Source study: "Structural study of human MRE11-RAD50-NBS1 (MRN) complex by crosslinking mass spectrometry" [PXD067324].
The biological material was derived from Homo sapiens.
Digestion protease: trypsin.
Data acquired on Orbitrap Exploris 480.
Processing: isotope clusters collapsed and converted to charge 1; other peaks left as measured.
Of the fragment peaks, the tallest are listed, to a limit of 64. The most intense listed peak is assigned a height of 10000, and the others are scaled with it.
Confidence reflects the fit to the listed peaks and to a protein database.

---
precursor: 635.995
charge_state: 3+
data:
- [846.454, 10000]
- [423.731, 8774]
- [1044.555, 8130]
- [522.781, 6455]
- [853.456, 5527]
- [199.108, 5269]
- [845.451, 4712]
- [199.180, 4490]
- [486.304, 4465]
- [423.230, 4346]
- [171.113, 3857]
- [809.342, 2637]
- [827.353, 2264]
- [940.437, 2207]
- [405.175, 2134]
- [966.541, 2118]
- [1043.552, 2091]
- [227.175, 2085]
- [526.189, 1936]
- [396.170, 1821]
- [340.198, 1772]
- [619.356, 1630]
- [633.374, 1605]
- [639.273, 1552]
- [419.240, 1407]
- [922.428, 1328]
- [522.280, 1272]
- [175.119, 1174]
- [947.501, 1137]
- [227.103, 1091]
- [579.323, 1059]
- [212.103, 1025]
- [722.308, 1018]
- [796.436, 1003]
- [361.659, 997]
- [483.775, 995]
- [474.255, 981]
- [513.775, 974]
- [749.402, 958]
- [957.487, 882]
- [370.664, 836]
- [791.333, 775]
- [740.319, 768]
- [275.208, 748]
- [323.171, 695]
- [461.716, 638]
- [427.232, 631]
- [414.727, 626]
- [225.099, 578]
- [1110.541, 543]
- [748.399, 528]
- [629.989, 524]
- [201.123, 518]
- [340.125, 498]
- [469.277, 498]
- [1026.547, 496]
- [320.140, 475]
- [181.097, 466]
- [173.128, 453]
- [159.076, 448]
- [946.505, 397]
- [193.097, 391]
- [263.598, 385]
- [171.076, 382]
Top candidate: HSDE[+57.0215]LTSLLGYFPNKK (confidence 0.80) or HSD[+57.0215]ELTSLLGYFPNKK (confidence 0.05)
The peaks do not settle the modification site.
Organism: Homo sapiens; Neutral mass: 1904.963 Da
Ion assignments, assuming the first:
y7 853.46
y4 486.30
b7-H2O 809.34
b7 827.35
b8 940.44
b7-H2O^2+ 405.18
y8 966.54
b4 526.19
int PNK 340.20
y5 633.37
b5 639.27
b8-H2O 922.43
b6-H2O 722.31
y6 796.44
b6-H2O^2+ 361.66
y8^2+ 483.78
b6^2+ 370.66
b6 740.32
y2 275.21
b8-H2O^2+ 461.72
y7^2+ 427.23
b2 225.10
b10 1110.54
parent-H2O^3+ 629.99
b3 340.13
y4-NH3 469.28
b5^2+ 320.14
b4^2+ 263.60